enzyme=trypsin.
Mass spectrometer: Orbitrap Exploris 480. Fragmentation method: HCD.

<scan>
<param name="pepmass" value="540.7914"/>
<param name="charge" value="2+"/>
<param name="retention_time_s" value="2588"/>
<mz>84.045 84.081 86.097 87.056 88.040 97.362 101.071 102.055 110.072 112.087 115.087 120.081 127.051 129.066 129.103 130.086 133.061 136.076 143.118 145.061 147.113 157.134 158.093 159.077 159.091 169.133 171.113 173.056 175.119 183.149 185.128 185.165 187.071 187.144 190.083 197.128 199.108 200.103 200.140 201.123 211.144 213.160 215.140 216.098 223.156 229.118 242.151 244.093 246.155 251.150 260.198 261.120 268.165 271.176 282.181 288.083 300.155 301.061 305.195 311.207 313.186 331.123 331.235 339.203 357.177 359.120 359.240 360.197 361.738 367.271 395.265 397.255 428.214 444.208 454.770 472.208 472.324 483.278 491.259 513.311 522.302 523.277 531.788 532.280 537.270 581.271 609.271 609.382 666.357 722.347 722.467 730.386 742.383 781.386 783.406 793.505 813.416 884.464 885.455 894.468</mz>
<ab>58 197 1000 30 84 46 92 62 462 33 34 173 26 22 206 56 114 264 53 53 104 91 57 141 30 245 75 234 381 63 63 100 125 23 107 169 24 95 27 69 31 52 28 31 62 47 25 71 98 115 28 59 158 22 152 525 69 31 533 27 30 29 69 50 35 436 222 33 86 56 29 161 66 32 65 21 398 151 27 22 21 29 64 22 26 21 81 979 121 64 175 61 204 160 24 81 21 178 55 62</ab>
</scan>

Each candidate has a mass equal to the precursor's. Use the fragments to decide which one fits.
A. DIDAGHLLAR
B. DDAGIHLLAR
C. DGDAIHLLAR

Choice C, DGDAIHLLAR.

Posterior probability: 0.99
Labelled peaks: [(86.097, "imm(L/I)"), (88.040, "a1"), (110.072, "imm(H)"), (112.087, "imm(R-NH3)"), (145.061, "a2"), (157.134, "internal AI-CO"), (158.093, "y1-NH3"), (173.056, "b2"), (175.119, "y1"), (185.128, "internal AI"), (223.156, "internal IH-CO"), (244.093, "internal GDA"), (246.155, "y2"), (251.150, "internal IH"), (288.083, "b3"), (305.195, "y5++"), (331.123, "a4"), (357.177, "internal GDAI"), (359.120, "b4"), (359.240, "y3"), (361.738, "y6++"), (397.255, "y7++"), (444.208, "a5"), (454.770, "y8++"), (472.208, "b5"), (472.324, "y4"), (483.278, "y9++"), (531.788, "precursor-H2O++"), (532.280, "precursor-NH3++"), (609.382, "y5"), (722.347, "b7"), (722.467, "y6"), (793.505, "y7")]
Probable co-eluting peptide: DALDSYIQR, 2+, precursor 540.77. Ions: b2 187.071, b3 300.155, y5 666.357, y6 781.386, y7 894.468